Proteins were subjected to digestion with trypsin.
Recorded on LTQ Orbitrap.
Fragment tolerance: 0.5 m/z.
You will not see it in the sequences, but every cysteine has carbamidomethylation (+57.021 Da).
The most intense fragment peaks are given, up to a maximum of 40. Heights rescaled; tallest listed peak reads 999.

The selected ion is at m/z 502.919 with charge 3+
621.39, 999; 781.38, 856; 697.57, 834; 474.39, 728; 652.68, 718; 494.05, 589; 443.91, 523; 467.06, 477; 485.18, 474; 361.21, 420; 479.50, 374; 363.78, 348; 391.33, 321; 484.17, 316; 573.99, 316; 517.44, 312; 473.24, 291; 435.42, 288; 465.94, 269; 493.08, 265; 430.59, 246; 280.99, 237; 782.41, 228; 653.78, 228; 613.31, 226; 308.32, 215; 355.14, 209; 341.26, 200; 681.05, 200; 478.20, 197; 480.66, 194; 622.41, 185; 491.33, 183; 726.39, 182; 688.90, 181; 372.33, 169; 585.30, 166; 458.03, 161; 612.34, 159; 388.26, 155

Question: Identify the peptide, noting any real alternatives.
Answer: ISHYPQCFIVDK
Certainty: very strong, 99%

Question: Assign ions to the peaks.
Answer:
m/z 361.21: y3
m/z 474.39: y4
m/z 621.39: y5
m/z 781.38: y6
m/z 391.33: y6++
m/z 585.30: y9++
m/z 697.57: y11++
m/z 726.39: b6
m/z 363.78: b6++
m/z 443.91: b7++
m/z 517.44: b8++
m/z 573.99: b9++
m/z 681.05: b11++
m/z 473.24: a4
m/z 622.41: y5 iso1
m/z 782.41: y6 iso1

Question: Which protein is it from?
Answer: tRNA (guanine-N(7)-)-methyltransferase non-catalytic subunit TRM82 (TRM82, Q03774), residues 224 to 235.

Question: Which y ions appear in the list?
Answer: y3, y4, y5, y6, y9 and y11.